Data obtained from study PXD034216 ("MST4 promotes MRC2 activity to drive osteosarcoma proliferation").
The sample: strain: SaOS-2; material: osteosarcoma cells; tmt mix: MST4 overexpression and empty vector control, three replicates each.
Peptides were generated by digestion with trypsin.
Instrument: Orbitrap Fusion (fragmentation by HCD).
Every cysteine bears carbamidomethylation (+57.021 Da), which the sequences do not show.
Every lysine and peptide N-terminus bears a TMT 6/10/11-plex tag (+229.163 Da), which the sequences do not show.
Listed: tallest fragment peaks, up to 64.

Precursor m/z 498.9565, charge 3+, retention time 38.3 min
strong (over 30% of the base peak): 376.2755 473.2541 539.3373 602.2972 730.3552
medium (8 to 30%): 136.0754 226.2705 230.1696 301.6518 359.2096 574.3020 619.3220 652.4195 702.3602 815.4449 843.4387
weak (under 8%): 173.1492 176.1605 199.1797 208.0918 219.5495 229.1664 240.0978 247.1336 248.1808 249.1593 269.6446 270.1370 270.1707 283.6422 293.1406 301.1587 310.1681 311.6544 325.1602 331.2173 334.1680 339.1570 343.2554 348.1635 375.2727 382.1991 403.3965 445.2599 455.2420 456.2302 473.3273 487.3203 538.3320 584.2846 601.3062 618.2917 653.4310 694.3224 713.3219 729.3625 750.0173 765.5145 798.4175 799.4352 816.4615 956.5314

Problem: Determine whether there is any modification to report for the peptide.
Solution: No, nothing to report.

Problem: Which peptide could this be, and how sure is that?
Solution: ENEQLLYK
Probability correct: 99%

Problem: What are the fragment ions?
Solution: 136.0754 -> Imm-Y; 230.1696 -> cleaved tag; 270.1707 -> y2^2; 331.2173 -> a1; 359.2096 -> b1; 376.2755 -> y1; 445.2599 -> a2; 455.2420 -> b2-H2O; 456.2302 -> b2-NH3; 473.2541 -> b2; 539.3373 -> y2; 574.3020 -> a3; 584.2846 -> b3-H2O; 602.2972 -> b3; 652.4195 -> y3; 702.3602 -> a4; 713.3219 -> b4-NH3; 730.3552 -> b4; 765.5145 -> y4; 815.4449 -> a5; 843.4387 -> b5; 956.5314 -> b6

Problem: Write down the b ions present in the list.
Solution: b1, b2, b3, b4, b5 and b6.

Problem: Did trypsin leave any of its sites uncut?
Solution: None.